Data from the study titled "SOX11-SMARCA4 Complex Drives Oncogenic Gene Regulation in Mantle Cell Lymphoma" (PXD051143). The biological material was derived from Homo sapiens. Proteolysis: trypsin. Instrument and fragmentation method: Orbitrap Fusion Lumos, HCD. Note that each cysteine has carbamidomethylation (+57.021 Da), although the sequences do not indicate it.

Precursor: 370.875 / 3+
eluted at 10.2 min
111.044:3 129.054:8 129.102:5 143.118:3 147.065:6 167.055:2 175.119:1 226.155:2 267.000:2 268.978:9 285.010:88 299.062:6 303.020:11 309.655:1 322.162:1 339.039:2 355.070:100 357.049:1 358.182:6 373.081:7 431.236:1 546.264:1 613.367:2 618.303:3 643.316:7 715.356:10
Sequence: VAPKPPQMSR
Est. probability: 90%
Elemental formula: C48H83N15O13S; Calculated monoisotopic mass: 1109.6015 Da; Share of listed intensity explained: 8%; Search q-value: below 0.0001; From protein: Stromal interaction molecule 1 (STIM1, Q13586); Observed mass: 1109.603 Da
Ions assigned:
  715.36 y6
  358.18 y6 2+
  618.30 y5
  143.12 a2
  175.12 y1
  309.66 y5 2+